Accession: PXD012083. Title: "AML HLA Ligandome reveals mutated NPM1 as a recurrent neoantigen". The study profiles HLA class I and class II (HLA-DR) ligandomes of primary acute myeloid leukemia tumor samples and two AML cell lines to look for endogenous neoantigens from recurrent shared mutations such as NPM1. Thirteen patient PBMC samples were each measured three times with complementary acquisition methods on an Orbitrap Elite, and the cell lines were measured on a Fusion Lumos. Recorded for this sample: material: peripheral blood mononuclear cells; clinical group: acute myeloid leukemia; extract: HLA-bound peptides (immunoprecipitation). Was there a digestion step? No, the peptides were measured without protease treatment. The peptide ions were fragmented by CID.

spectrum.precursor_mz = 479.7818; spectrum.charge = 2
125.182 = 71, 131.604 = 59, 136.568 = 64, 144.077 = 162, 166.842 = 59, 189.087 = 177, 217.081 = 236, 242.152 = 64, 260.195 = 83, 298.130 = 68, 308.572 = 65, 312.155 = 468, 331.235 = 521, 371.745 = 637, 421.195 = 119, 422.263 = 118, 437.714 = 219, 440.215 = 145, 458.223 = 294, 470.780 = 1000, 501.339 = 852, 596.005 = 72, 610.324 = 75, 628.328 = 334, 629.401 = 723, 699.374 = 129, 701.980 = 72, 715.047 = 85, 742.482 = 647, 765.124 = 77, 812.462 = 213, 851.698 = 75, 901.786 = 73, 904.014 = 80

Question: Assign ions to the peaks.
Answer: 260.195 -> y2 +LK, 331.235 -> y3 +A, 501.339 -> y5 +GI, 629.401 -> y6 +Q, 742.482 -> y7 +L, 371.745 -> y7++, 422.263 -> y8++ +T, 217.081 -> b2 +DT, 458.223 -> b4 +LQ, 628.328 -> b6 +GI, 699.374 -> b7 +A, 812.462 -> b8 +L, 312.155 -> b3-H2O, 440.215 -> b4-H2O, 610.324 -> b6-H2O, 189.087 -> a2, 470.780 -> precursor-H2O++

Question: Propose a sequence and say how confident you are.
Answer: DTLQGIALK (99%)

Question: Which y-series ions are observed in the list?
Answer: y2, y3, y5, y6, y7 and y8.

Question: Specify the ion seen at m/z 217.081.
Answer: Assignment for m/z 217.081: b2, i.e. the first 2 residues (DT), charge 1+.